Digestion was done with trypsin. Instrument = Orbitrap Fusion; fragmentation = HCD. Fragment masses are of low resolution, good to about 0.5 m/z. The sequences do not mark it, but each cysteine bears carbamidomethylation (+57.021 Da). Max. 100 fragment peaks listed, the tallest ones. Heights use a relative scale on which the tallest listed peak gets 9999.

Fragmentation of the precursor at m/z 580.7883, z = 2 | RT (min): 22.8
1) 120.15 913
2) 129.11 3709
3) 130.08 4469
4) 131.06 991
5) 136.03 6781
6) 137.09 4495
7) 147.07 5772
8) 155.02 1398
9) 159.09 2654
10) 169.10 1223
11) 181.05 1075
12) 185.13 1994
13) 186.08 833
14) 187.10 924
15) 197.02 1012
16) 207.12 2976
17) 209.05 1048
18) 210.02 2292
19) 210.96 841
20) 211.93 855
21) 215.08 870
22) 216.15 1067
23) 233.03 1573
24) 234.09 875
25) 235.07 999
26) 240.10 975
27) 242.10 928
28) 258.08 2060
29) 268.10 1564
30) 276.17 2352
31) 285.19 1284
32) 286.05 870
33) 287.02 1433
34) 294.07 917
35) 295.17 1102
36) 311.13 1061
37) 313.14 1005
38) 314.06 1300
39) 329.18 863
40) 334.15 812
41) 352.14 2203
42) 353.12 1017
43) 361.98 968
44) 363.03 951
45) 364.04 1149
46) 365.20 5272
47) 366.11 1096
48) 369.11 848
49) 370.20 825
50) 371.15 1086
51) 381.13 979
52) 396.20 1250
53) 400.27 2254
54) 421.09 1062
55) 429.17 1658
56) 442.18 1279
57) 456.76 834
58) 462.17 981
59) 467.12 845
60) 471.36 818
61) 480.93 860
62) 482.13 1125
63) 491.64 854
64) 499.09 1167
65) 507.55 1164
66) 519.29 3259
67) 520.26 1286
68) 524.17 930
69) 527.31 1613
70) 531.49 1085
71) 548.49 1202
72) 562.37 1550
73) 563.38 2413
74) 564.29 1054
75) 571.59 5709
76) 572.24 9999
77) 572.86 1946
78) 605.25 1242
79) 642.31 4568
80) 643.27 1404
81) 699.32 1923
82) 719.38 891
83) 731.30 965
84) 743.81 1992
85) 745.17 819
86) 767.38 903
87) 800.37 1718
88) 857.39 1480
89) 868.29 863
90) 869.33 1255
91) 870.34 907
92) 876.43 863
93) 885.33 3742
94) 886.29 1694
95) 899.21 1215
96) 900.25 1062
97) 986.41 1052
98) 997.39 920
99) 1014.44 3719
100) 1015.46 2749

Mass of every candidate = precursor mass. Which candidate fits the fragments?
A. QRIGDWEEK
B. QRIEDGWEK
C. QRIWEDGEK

QRIEDGWEK, choice B. Matched b and y ion counts: 8 for A, 12 for B and 7 for C.

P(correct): 0.85
Alternative assignments: RQIEDGWEK (confidence 0.10)
Peak labels for the leading candidate:
* 129.11 = y_1-H2O
* 130.08 = y_1-NH3
* 147.07 = y_1
* 159.09 = immonium W
* 268.10 = b_2-NH3
* 276.17 = y_2
* 285.19 = b_2
* 381.13 = b_3-NH3
* 462.17 = y_3
* 519.29 = y_4
* 520.26 = y_4+i
* 527.31 = b_4
* 572.24 = parent-H2O²⁺
* 642.31 = b_5
* 643.27 = b_5+i
* 699.32 = b_6
* 876.43 = y_7
* 885.33 = b_7
* 886.29 = b_7+i
* 997.39 = b_8-NH3
* 1014.44 = b_8